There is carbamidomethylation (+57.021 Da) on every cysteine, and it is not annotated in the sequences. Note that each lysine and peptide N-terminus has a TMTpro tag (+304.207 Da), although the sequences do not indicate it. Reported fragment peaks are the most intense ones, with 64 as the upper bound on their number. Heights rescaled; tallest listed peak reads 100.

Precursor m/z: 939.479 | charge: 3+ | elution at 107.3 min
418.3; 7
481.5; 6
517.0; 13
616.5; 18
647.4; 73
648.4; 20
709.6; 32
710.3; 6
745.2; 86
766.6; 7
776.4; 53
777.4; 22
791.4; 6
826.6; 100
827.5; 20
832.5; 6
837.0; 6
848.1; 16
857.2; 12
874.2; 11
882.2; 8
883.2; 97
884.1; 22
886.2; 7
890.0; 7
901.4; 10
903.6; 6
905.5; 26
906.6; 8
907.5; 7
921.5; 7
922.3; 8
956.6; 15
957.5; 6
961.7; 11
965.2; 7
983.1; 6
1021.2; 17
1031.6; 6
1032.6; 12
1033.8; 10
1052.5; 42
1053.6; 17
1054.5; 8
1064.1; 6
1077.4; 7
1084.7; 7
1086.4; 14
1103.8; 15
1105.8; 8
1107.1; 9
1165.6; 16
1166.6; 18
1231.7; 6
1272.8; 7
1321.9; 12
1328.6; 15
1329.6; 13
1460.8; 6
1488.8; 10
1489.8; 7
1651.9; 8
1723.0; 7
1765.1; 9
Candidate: LANMGGLAAGADAAYIFEEPFDIR, almost certain
Calculated monoisotopic mass: 2815.4176 Da; Intensity explained: 73%; Bond coverage: 14 of 23; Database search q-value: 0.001; Measured neutral mass: 2815.415 Da
Annotation: b1 418.3 | b8 2+ 517.0 | b11 2+ 616.5 | y5 647.4 | y5 isotope 648.4 | b13 2+ 709.6 | b14 2+ 745.2 | y6 776.4 | y6 isotope 777.4 | b5 791.4 | b15 2+ 826.6 | b16-H2O 2+ 874.2 | b16 2+ 883.2 | y7 905.5 | y7 isotope 906.6 | b17 2+ 956.6 | b7 961.7 | b18 2+ 1021.2 | b8 1032.6 | y8 1052.5 | y8 isotope 1053.6 | b9 1103.8 | y9 1165.6 | b11 1231.7 | b23 2+ 1321.9 | y10 1328.6 | y10 isotope 1329.6 | b14 1488.8 | b14 isotope 1489.8 | b15 1651.9 | b16 1765.1

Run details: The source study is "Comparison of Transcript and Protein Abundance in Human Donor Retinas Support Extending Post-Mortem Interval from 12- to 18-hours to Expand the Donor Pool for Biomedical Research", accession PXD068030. Sample species: Homo sapiens. The sample: material: retina (macular punch inferior to fovea); mixed in multiplex: post-mortem interval 12 h and 18 h, 7 donors; fraction: high pH fraction 28% acetonitrile. Digestion of the proteins employed trypsin. The instrument in this experiment was Orbitrap Eclipse; ions were fragmented by CID. MS2 resolution: low (0.5 m/z tolerance).